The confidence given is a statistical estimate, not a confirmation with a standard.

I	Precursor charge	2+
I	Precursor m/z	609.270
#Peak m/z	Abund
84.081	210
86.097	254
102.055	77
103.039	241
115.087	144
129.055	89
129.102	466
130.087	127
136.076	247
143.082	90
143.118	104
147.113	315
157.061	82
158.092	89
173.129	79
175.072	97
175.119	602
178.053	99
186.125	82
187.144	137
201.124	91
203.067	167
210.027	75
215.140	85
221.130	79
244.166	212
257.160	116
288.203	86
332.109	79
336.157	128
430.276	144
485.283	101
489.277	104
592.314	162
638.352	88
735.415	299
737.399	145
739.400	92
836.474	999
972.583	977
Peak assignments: 84.081 is immonium K-17 | 102.055 is immonium E | 129.102 is y1-18 | 130.087 is y1-17 | 147.113 is y1 | 175.072 is a2 | 203.067 is b2 | 332.109 is b3 | 638.352 is y5 | 739.400 is y6
Possible peptides:
#1 SDEM(+15.99)TESFKK 90%
PTMs: oxidation on M4 | Elemental formula: C50H80N12O21S | Calculated monoisotopic mass: 1216.5282 Da | Explained intensity: 22% | Bonds covered: 5 of 9 | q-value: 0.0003

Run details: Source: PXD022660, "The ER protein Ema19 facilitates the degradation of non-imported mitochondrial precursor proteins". The study's record names Chlamydomonas reinhardtii and Saccharomyces cerevisiae. Enzyme: trypsin. The spectra were recorded on Q Exactive HF. Processing: isotope clusters collapsed and converted to charge 1; other peaks left as measured.